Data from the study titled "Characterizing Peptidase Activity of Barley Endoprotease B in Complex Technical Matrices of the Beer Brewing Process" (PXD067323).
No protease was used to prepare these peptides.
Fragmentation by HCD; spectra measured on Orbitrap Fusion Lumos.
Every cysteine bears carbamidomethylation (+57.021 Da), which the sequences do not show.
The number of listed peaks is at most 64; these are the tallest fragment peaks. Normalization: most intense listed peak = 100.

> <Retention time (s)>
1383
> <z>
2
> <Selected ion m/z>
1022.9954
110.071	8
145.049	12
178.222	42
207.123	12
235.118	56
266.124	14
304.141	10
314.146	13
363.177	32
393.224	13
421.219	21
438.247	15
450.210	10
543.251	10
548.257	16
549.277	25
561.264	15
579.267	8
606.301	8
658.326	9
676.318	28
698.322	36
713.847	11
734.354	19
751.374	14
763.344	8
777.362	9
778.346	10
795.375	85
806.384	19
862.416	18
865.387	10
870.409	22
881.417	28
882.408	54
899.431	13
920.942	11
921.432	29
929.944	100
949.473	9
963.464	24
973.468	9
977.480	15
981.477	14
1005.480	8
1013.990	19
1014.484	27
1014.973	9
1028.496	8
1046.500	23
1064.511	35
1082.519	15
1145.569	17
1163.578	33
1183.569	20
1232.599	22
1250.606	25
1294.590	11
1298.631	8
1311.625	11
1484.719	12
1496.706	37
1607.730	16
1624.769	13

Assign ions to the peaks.
561.264  y5
698.322  y6
795.375  y7
882.408  y8
981.477  y9
1082.519  y10
1183.569  y11
1311.625  y12
1496.706  y14
1624.769  y15
881.417  y16++
929.944  y17++
973.468  y18++
421.219  b4
549.277  b5
606.301  b6
734.354  b7
862.416  b8
963.464  b9
1064.511  b10
1163.578  b11
1250.606  b12
1484.719  b14
899.431  b17++
543.251  y5-H2O
777.362  y7-H2O
778.346  y7-NH3
865.387  y8-NH3
1294.590  y12-NH3
1607.730  y15-NH3
920.942  y17-H2O++
921.432  y17-NH3++
1046.500  b10-H2O
1145.569  b11-H2O
1232.599  b12-H2O
393.224  a4
1013.990  precursor-H2O++
1014.484  precursor-NH3++
207.123  PH-CO internal
235.118  PH internal
266.124  HQ internal
314.146  QGQ internal
363.177  PHQ internal
450.210  SPHQ internal
548.257  PHQGQ internal
676.318  PHQGQQ internal
110.071  immonium H

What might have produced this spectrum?
VSPHQGQQTTVSPHQGQQT
Certainty: 0.99
Could also be: none

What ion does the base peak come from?
You are looking at y17++ at m/z 929.944, which corresponds to the last 17 residues (PHQGQQTTVSPHQGQQT), charge 2+.